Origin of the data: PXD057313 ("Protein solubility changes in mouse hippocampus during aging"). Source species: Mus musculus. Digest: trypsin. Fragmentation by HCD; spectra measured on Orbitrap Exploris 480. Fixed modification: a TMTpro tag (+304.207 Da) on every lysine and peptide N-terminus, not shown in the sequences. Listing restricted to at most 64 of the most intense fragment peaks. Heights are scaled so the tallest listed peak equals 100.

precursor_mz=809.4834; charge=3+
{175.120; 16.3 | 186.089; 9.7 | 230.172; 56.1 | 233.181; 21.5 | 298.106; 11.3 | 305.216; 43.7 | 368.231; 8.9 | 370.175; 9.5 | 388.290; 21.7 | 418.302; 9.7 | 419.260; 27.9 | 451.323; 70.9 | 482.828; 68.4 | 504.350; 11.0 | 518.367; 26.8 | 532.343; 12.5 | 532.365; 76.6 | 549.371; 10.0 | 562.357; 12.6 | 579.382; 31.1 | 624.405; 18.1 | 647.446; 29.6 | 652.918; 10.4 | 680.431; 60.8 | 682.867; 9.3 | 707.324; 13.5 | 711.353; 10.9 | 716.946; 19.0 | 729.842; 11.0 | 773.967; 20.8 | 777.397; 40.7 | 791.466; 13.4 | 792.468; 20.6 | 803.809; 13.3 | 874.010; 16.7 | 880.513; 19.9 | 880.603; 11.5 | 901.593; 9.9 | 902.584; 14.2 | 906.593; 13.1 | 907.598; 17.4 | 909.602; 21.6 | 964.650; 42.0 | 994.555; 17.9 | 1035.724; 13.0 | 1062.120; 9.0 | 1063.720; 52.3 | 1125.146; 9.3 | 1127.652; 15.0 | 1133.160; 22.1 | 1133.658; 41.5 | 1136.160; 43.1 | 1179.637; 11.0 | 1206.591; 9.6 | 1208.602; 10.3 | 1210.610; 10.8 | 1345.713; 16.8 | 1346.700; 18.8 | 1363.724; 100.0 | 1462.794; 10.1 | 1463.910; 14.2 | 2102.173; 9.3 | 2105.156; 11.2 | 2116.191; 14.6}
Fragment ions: y1 (451.323) | y2 (579.382) | y3 (680.431) | y5 (880.513) | y6 (994.555) | y8 (1179.637) | y10 (1363.724) | y11 (1462.794) | b1 (419.260) | b2 (532.343) | b3 (964.650) | b3²⁺ (482.828) | b4 (1063.720) | b4²⁺ (532.365) | b6²⁺ (624.405) | b7²⁺ (652.918) | b8²⁺ (716.946) | b9²⁺ (773.967) | b11²⁺ (874.010) | y2-NH3 (562.357) | y4-H2O (791.466) | y10-H2O (1345.713) | y10-NH3 (1346.700) | a2 (504.350) | a4 (1035.724) | prec-NH3³⁺ (803.809) | int GQ (186.089) | int PSGQ (370.175) | cleaved tag (305.216)
Sequences that fit:
  NLKVPSGQNAETQK (confidence 0.99)
Molecular formula: C87[13C]21H183N23[15N]6O32 | Monoisotopic mass: 2425.4111 Da | Intensity explained: 58% | Cleavages seen: 11 of 13 | Protein: N-alpha-acetyltransferase 50 (Naa50, Q6PGB6) | Precursor neutral mass: 2425.428 Da